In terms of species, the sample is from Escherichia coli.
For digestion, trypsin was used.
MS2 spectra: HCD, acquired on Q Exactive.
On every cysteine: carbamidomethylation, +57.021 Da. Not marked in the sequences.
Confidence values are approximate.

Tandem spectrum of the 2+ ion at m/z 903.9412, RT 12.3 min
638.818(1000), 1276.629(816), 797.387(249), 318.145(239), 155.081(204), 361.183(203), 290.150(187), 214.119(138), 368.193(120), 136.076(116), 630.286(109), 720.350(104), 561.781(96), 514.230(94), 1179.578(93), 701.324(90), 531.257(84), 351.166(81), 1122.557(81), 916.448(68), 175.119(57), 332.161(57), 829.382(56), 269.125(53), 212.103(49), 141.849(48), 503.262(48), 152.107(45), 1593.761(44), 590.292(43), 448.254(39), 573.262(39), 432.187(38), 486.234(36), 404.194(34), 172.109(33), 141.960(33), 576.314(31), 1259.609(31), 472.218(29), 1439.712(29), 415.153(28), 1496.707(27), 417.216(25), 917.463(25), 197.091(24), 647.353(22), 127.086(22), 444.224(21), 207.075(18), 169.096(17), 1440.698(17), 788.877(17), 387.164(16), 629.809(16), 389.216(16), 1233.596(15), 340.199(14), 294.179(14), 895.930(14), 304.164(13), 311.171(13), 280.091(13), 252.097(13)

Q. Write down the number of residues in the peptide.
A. The peptide has 17 residues.

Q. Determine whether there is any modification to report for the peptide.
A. Yes, as follows: crotonylation on K9.

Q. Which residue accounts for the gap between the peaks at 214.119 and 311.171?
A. Between the peaks lies a gap of 97.052, matching proline (P), for which the residue mass is 97.053.

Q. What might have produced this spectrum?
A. VNPGYPGPK[+68.0262]QAGPDGER [firm]

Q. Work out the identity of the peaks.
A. 638.818 [y(12) 2+], 1276.629 [y(12)], 797.387 [y(15) 2+], 318.145 [int PGY], 155.081 [int PG], 361.183 [y(3)], 214.119 [b(2)], 368.193 [b(4)], 136.076 [Y immonium], 630.286 [y(6)], 720.350 [y(13) 2+], 561.781 [y(10) 2+], 514.230 [b(5)-NH3], 1179.578 [y(11)], 701.324 [y(7)], 531.257 [b(5)], 351.166 [b(4)-NH3], 1122.557 [y(10)], 175.119 [y(1)], 829.382 [y(8)], 269.125 [int NPG], 212.103 [int NP], 503.262 [a(5)], 1593.761 [y(15)], 590.292 [y(11) 2+], 448.254 [int PGPK[+68.0262]], 573.262 [y(5)], 432.187 [int NPGY], 576.314 [int PGPK[+68.0262]Q], 1259.609 [y(12)-NH3], 472.218 [int PGYPG], 1496.707 [y(14)], 197.091 [b(2)-NH3], 647.353 [int PGPK[+68.0262]QA], 127.086 [int PG-CO], 788.877 [y(15)-NH3 2+], 629.809 [y(12)-H2O 2+], 340.199 [a(4)], 294.179 [int PK[+68.0262]], 304.164 [y(2)], 311.171 [b(3)]

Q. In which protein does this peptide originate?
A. Anaerobic glycerol-3-phosphate dehydrogenase subunit C (glpC, P0A997), residues 24 to 40.

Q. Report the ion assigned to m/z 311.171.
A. Assignment for m/z 311.171: b(3), i.e. the first 3 residues (VNP), charge 1+.

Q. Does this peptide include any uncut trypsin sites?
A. None.

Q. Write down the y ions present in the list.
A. y1, y2, y3, y5, y6, y7, y8, y10, y11, y12, y13, y14 and y15.